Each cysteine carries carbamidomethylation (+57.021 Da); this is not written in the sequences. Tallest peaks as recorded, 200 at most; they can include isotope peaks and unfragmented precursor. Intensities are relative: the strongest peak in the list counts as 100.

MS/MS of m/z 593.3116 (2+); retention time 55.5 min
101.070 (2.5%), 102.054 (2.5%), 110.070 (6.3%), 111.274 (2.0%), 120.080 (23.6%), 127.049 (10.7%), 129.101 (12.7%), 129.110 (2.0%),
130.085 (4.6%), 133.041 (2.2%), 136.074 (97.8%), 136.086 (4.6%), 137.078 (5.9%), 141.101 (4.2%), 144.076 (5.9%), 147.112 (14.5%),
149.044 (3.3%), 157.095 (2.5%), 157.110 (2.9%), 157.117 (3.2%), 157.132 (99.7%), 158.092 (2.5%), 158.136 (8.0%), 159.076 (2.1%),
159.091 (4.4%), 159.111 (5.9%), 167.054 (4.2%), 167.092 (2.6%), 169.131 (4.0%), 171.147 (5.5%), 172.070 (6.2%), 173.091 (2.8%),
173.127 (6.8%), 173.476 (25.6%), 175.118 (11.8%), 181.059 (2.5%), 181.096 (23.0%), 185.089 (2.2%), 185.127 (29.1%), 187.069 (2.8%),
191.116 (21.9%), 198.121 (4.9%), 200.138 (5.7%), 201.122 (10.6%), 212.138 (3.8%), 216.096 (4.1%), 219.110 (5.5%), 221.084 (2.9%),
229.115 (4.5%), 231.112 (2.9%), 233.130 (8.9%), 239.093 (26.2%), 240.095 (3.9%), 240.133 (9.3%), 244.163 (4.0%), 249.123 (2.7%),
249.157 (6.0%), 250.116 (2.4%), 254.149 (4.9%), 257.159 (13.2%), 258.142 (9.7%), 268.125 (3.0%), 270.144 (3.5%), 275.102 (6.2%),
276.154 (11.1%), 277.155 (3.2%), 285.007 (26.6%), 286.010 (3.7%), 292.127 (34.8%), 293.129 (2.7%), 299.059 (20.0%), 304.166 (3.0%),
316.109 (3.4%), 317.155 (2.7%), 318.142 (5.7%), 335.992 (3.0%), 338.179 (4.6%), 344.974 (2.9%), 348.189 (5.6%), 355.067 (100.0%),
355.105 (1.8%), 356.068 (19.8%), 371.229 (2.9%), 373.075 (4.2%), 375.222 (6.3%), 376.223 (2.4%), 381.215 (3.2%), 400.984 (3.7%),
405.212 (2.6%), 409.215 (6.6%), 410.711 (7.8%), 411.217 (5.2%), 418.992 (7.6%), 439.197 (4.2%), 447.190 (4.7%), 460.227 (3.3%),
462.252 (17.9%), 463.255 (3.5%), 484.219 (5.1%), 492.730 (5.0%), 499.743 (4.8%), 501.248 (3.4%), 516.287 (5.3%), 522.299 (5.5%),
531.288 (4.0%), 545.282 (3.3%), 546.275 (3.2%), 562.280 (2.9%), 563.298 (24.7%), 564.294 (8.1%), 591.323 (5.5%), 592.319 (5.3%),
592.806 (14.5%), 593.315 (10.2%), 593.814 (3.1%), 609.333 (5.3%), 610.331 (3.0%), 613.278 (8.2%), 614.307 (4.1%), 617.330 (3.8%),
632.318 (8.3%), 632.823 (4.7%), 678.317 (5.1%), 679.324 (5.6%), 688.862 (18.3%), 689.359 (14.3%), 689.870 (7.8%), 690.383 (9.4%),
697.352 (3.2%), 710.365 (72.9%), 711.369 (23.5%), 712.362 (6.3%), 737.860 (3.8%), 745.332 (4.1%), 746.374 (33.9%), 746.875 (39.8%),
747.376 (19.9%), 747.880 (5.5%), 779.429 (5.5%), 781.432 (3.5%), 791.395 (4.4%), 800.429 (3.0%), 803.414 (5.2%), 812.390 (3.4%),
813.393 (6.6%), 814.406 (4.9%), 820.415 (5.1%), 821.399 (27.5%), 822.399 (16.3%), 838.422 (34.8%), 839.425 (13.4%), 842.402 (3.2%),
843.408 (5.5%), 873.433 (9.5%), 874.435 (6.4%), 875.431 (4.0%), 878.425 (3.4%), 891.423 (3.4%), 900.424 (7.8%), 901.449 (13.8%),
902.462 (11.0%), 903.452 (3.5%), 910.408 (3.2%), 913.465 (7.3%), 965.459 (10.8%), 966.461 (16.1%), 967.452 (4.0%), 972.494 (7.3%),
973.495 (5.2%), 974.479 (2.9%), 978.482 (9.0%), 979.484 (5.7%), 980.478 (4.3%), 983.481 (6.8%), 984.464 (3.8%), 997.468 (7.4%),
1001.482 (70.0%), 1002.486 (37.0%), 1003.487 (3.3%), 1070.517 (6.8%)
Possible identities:
1. AIYQFTSVEK (prob. 0.99)
Chemical formula: C55H84N12O17
Explained intensity: 43%
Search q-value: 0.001
Observed mass: 1184.609 Da
Specificity: one end was not made by the enzyme
Order taken from the database: A1-I2
Ion assignments:
ion	m/z
y1+	147.11
y2+	276.15
y3+	375.22
y4+	462.25
y5+	563.30
y6+	710.37
y7+	838.42
y8+	1001.48
y8++	501.25
b2+	185.13
b3+	348.19
y1-H2O+	129.10
y1-NH3+	130.09
y2-H2O+	258.14
y5-NH3+	546.28
y7-H2O+	820.42
y7-NH3+	821.40
y7-H2O++	410.71
y8-H2O+	983.48
y8-NH3+	984.46
y8-NH3++	492.73
a2+	157.13
internal VE-CO	201.12
internal VE	229.12
internal FT-H2O	231.11
internal FT	249.12
internal YQ	292.13
internal IYQ	405.21
internal YQF	439.20
imm. Q	101.07
imm. E	102.05
imm. F	120.08
imm. Y	136.07
imm. Y iso1	137.08
a2+ iso1	158.14
y2+ iso1	277.16
internal YQ iso1	293.13
y3+ iso1	376.22
y4+ iso1	463.26
y6+ iso1	711.37
y7-NH3+ iso1	822.40
y7+ iso1	839.43
y8+ iso1	1002.49
y8+ iso2	1003.49

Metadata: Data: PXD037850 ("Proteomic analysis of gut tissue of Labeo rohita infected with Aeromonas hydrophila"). Taxon: Labeo rohita. Conditions of this sample: material: intestine tissue; treatment: vehicle (PBS injection); time: 48 hours post infection. Enzyme used for proteolysis: trypsin. Precursors were fragmented using HCD; instrument: Orbitrap Fusion.